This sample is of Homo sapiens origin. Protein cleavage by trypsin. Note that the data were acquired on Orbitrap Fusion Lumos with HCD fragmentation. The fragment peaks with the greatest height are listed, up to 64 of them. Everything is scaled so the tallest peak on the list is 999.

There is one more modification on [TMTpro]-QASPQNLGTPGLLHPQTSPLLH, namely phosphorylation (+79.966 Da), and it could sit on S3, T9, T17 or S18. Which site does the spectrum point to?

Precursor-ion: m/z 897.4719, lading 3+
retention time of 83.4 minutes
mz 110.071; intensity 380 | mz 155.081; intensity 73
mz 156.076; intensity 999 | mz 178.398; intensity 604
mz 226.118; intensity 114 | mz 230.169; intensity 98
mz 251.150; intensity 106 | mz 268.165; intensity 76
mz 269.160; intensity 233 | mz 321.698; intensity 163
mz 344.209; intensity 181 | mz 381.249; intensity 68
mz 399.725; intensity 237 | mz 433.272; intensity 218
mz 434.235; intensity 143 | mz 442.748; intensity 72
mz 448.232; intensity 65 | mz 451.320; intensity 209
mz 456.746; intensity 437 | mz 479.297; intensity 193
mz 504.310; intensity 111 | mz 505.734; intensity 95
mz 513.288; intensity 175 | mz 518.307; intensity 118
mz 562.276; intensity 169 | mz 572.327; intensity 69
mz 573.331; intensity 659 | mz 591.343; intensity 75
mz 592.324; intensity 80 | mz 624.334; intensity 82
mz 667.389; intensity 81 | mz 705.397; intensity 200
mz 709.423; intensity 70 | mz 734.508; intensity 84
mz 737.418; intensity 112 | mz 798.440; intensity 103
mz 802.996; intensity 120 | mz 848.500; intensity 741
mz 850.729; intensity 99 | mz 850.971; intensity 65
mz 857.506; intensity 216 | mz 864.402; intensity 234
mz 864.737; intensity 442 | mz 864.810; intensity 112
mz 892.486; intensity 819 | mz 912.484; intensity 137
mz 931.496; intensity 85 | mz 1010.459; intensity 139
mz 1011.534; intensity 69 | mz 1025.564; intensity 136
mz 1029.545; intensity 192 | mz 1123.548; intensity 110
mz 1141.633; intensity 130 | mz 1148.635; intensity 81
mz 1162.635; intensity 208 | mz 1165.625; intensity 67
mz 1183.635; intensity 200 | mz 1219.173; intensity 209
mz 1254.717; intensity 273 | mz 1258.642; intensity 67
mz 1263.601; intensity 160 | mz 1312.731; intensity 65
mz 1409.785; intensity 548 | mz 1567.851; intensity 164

Ion evidence (b6 at 1010.459, b7 at 1123.548 and y15 at 1567.851) fits S3, not T9. y13++ at 705.397, y8 at 892.486 and y13 at 1409.785: consistent with S3, not with T17. It is S3, and not S18, that fits y13++ at 705.397, y8 at 892.486 and y13 at 1409.785. The modification sits at S3, so the peptide is [TMTpro]-QAS[Phospho]PQNLGTPGLLHPQTSPLLH.

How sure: 99%
Identified fragments: 156.076 -> y1; 269.160 -> y2; 479.297 -> y4; 892.486 -> y8; 1029.545 -> y9; 1312.731 -> y12; 1409.785 -> y13; 705.397 -> y13++; 1567.851 -> y15; 433.272 -> b1; 504.310 -> b2; 1010.459 -> b6; 1123.548 -> b7; 251.150 -> y2-H2O; 1011.534 -> y9-H2O; 573.331 -> b3-H3PO4; 798.440 -> b5-H3PO4; 912.484 -> b6-H3PO4; 1025.564 -> b7-H3PO4; 1183.635 -> b9-H3PO4; 1263.601 -> b9-H2O; 850.971 -> b14-H3PO4++; 1162.635 -> b20-H3PO4++; 1219.173 -> b21-H3PO4++; 864.810 -> precursor-H3PO4+++; 155.081 -> internal PG; 226.118 -> internal PQ; 268.165 -> internal PGL; 381.249 -> internal PGLL; 518.307 -> internal PGLLH; 624.334 -> internal PQTSPL; 110.071 -> imm(H)